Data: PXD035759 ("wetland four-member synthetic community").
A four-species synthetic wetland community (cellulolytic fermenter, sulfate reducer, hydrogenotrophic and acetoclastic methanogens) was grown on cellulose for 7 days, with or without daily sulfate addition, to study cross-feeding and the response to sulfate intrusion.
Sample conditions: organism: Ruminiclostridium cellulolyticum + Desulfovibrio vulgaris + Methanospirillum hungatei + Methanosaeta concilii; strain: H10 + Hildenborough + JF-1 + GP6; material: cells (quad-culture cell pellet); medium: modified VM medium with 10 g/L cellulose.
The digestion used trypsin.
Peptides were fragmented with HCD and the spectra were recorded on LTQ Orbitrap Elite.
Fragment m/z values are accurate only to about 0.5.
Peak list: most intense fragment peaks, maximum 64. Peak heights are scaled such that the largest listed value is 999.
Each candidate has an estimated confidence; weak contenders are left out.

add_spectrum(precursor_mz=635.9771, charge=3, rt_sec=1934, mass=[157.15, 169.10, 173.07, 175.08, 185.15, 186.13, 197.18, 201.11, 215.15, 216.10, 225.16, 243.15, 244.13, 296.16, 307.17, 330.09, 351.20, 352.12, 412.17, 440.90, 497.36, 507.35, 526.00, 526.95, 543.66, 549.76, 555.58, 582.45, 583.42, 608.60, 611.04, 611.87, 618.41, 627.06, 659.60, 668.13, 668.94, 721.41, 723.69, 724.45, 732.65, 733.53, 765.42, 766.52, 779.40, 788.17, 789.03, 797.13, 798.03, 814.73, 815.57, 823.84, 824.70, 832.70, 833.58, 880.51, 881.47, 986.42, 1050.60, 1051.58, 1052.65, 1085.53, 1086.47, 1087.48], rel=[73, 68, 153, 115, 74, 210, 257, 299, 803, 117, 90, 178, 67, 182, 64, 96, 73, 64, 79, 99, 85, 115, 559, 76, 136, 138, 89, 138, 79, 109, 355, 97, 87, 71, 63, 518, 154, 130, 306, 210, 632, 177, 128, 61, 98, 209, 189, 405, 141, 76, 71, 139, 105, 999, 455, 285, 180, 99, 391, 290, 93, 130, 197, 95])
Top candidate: EIAEENGLGIDEEGFKR
ID confidence: 99%
Chemical formula: C81H128N22O31; Bond coverage: 12 of 16; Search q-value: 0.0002; Precursor neutral mass: 1904.909 Da
Ion assignments:
157.15	y1-18
175.08	y1
215.15	a2
225.16	b2-18
243.15	b2
296.16	b3-18
351.20	y9^3+
440.90	y7^2+
497.36	y8^2+
507.35	y4
526.00	y9^2+
555.58	y15^3+
582.45	y10^2+
611.04	y11^2+
618.41	y5-18
627.06	b12-18^2+
668.13	y12^2+
732.65	y13^2+
765.42	y6
766.52	y6 M+1
797.13	y14^2+
832.70	y15^2+
880.51	y7
881.47	y7 M+1
1050.60	y9
1051.58	y9 M+1